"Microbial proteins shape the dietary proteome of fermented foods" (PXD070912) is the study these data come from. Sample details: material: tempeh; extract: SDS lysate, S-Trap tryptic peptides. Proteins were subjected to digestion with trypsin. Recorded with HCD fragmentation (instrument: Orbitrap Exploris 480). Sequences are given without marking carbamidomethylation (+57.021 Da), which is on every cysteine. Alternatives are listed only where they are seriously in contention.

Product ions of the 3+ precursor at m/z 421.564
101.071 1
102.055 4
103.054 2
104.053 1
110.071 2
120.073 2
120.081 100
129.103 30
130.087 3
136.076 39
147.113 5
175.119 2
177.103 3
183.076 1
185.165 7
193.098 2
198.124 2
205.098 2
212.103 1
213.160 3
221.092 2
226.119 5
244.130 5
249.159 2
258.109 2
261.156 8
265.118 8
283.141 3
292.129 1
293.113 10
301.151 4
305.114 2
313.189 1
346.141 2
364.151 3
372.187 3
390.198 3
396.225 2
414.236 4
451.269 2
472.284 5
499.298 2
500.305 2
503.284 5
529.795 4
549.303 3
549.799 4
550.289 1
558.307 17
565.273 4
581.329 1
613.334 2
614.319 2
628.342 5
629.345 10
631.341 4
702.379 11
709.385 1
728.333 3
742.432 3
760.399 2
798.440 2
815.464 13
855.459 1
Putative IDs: {"FGN[Deamidated]KLAQIENK": 0.99}
Mods: deamidation on N3
Chemical formula: C56H91N15O18
Monoisotopic mass: 1261.6667 Da
Intensity explained: 63%
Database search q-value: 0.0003
Observed mass: 1261.670 Da
Labelled peaks:
y1: 147.113
y2: 261.156
y3: 390.198
y4: 503.284
y5: 631.341
y6: 702.379
y7: 815.464
y8^2: 472.284
y9^2: 529.795
y10^2: 558.307
b2: 205.098
b7: 760.399
y1-H2O: 129.103
y1-NH3: 130.087
y2-NH3: 244.130
y3-H2O: 372.187
y5-H2O: 613.334
y7-NH3: 798.440
y10-H2O^2: 549.303
y10-NH3^2: 549.799
a2: 177.103
a3: 292.129
int GN[Deamidated]K: 301.151
int LAQ: 313.189
int GN[Deamidated]KL: 414.236
immonium Q: 101.071
immonium E: 102.055
immonium F: 120.081